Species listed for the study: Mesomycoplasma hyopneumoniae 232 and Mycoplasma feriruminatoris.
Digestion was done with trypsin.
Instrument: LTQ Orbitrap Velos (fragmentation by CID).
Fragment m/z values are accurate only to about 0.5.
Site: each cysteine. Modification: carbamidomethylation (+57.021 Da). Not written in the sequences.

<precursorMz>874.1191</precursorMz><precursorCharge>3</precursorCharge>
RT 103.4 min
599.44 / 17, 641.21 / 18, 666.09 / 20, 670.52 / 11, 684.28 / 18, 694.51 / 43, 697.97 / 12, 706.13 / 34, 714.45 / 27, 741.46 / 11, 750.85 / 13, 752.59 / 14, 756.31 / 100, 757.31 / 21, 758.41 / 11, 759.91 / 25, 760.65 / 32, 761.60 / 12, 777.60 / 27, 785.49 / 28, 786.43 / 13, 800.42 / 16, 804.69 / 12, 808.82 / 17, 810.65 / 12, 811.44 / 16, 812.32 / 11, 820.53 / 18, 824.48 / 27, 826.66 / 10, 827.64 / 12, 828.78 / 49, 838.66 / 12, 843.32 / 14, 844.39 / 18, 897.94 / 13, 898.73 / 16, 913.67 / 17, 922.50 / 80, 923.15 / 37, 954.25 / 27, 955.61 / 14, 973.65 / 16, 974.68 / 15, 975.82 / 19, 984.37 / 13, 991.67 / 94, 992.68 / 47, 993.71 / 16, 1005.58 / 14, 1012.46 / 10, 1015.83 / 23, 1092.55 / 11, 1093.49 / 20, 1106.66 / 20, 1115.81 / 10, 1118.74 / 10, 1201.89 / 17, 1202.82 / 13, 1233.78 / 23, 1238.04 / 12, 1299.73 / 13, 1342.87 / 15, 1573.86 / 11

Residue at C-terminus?
Arginine [R].

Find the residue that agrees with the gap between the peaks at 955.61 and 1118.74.
Observed 163.13, residue mass 163.06, matched to tyrosine (Y).

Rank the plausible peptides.
LYNSLGEPVFLGPDYQLDPVLDR
Conf.: 0.99

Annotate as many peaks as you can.
599.44 is y5; 714.45 is y6; 827.64 is y7; 955.61 is y8; 1118.74 is y9; 666.09 is y11^2+; 922.50 is y16^2+; 1015.83 is y18^2+; 1115.81 is y20^2+; 777.60 is b7; 973.65 is b9; 897.94 is b16^2+; 954.25 is b17^2+; 694.51 is y12^2+ or b13^2+; 824.48 is y14^2+ or b15-H2O^2+; 1233.78 is y10 or b11

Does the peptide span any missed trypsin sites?
There are none.

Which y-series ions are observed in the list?
y5, y6, y7, y8, y9, y11, y16, y18 and y20.